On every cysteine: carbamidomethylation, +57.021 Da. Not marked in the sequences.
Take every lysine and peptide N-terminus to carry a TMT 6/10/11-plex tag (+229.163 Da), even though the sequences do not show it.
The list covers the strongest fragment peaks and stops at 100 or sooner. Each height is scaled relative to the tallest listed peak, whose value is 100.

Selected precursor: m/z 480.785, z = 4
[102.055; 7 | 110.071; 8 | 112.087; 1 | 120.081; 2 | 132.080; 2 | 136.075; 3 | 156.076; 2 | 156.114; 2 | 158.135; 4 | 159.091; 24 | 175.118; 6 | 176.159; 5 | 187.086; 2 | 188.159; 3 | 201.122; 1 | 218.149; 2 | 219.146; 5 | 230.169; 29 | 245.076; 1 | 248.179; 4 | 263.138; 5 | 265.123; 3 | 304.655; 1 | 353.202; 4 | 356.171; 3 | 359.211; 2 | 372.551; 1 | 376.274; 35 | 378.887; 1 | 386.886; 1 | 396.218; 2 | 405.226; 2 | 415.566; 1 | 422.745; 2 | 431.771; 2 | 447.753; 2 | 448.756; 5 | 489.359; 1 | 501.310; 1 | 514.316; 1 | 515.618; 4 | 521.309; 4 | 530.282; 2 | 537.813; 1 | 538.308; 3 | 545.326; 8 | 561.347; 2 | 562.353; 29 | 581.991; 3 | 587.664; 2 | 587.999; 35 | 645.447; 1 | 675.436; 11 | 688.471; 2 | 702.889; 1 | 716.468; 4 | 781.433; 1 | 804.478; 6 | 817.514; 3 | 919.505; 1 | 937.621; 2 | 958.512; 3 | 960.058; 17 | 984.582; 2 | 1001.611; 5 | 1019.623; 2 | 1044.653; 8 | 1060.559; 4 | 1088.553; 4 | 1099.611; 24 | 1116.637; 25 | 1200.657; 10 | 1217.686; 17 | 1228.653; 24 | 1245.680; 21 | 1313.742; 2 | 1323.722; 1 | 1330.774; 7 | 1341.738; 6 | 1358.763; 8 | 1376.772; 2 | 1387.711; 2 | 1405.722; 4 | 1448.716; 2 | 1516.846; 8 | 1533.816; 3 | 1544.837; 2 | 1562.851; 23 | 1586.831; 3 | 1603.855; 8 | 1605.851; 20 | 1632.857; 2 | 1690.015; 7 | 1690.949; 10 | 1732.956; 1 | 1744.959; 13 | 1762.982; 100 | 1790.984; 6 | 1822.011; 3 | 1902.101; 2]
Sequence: EKERDELWK - near certain
Formula: C78[13C]12H145N18[15N]3O24
Calculated mass: 1919.1085 Da
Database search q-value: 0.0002
Protein: Serine/threonine protein phosphatase 2A regulatory subunit (NEMVEDRAFT_v1g159439, A7RJB0)
Residues: 468-476
Taxon: Nematostella vectensis
Residues the ladder does not order: none
Identified fragments: y1 at 376.274, y2 at 562.353, y3 at 675.436, y4 at 804.478, y5 at 919.505, y6++ at 538.308, y8+++ at 521.309, b1 at 359.211, b2 at 716.468, b4 at 1001.611, b4++ at 501.310, b5 at 1116.637, b6 at 1245.680, b7 at 1358.763, b8 at 1544.837, b8+++ at 515.618, y2-NH3 at 545.326, b4-NH3 at 984.582, b5-NH3 at 1099.611, b6-NH3 at 1228.653, b7-NH3 at 1341.738, a2 at 688.471, a3 at 817.514, a6 at 1217.686, a7 at 1330.774, a8 at 1516.846, immonium E at 102.055, immonium R-NH3 at 112.087, immonium W at 159.091, tag ion at 230.169

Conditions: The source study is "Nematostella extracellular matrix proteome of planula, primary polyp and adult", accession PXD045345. The sample was prepared from Nematostella vectensis. The sample: material: decellularized mesoglea (extracellular matrix). The protein sample was treated with trypsin for digestion. Acquisition was done on Q Exactive.